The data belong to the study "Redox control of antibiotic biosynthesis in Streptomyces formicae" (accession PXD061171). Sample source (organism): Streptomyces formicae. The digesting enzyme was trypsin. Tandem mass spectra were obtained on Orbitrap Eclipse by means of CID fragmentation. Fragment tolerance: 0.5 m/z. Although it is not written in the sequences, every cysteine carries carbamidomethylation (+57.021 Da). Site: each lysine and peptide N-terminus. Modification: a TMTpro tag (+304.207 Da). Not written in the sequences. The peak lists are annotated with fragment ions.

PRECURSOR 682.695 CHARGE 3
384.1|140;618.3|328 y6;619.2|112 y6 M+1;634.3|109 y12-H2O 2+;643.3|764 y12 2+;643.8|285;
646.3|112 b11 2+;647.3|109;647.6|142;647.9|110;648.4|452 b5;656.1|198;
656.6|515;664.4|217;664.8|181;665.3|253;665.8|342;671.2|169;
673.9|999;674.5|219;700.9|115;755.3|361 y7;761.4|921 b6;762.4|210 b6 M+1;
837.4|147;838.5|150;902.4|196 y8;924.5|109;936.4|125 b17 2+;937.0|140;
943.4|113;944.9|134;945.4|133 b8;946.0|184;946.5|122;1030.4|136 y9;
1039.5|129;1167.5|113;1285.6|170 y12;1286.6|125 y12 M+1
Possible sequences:
  GGATGLPSAQFHGSVAER, high, 90%
Calculated monoisotopic mass: 2045.0615 Da
Bonds covered: 8 of 17
Source protein: Lactose phosphotransferase system repressor (KY5_0776, A0A291Q2U8)
Protein positions: 61-78
Organism: Streptomyces formicae
Order taken from the database: G1-G5, P7-S8, G13-E17